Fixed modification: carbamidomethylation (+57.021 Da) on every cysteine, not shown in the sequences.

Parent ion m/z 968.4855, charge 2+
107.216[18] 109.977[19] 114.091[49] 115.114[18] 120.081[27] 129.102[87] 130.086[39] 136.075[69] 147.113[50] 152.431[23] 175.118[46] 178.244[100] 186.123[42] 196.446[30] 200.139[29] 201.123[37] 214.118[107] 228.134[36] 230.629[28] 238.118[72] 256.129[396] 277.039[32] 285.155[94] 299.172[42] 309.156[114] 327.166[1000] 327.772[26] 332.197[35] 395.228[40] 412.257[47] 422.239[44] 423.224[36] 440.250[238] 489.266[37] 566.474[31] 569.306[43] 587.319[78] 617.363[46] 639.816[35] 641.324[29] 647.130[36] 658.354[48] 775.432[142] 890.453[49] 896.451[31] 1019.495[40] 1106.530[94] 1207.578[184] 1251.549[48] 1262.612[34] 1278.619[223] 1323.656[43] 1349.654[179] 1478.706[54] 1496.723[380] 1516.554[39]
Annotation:
114.091: a1
120.081: imm F
129.102: y1-H2O
130.086: y1-NH3
147.113: y1
228.134: a2
238.118: b2-H2O
256.129: b2
299.172: a3
309.156: b3-H2O
327.166: b3
332.197: AIF internal
412.257: a4
422.239: b4-H2O
423.224: b4-NH3
440.250: b4
489.266: y4
569.306: b5-H2O
587.319: b5
617.363: y5
639.816: y12 2+
641.324: b6-NH3
658.354: b6
775.432: y7
890.453: y8
1019.495: y9
1106.530: y10
1207.578: y11
1278.619: y12
1349.654: y13
1478.706: y14-H2O
1496.723: y14
Candidate sequences:
1. [+42.0106]-VNAIFAATSEDGTKNEVK	toss-up

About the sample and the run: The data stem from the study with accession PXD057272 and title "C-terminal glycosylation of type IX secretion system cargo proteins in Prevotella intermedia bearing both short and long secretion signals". Taxonomy: Prevotella intermedia ATCC 25611 = DSM 20706. Proteolysis: trypsin. Mass spectrometer: Orbitrap Fusion Lumos.